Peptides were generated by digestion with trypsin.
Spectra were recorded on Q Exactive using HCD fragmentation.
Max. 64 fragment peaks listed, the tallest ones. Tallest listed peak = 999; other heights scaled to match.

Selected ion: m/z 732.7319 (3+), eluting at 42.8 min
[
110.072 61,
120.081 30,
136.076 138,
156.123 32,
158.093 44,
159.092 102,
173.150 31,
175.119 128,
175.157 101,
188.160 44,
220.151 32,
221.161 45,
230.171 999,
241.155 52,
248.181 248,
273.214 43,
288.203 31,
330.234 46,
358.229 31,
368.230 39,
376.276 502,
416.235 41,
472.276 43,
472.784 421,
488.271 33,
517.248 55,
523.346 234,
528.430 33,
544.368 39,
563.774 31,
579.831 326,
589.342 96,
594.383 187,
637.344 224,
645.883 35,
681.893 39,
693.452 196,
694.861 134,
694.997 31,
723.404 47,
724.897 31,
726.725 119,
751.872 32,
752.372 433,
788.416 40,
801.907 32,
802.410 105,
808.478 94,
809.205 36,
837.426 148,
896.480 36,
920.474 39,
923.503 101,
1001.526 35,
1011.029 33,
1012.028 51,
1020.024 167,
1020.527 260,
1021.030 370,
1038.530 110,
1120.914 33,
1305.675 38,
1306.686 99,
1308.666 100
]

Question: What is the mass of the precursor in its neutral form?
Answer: Using (m/z − 1.00728) × 3, the mass is 2195.174 Da.

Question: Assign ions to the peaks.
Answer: whole tag (230.171), y1 (376.276), b9^2 (752.372), b4^2 (472.784), b6^2 (579.831), y7-H2O (1020.527), y2 (523.346), b7^2 (637.344), y4 (693.452), y3 (594.383), b11^2 (837.426), b8^2 (694.861), precursor-H2O^3 (726.725), y7 (1038.530), y6 (923.503), y5 (808.478), a1 (330.234), b2 (472.276), b10^2 (801.907), b1 (358.229), immonium F (120.081)

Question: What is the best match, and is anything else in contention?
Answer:
  [TMT6plex]-QNK[TMT6plex]DVDDDDVAFK[TMT6plex], probability 99%

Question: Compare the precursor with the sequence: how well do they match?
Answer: The deviation from the calculated m/z of 732.7299 is +2.7 ppm.

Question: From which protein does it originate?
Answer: Translation machinery associated 7 homolog (tma7, A0A669B697), residues 22 to 34.

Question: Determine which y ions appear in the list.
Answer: y1, y2, y3, y4, y5, y6 and y7.

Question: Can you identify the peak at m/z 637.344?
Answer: m/z 637.344 represents b7^2, namely the first 7 residues (QNKDVDD), charge 2+.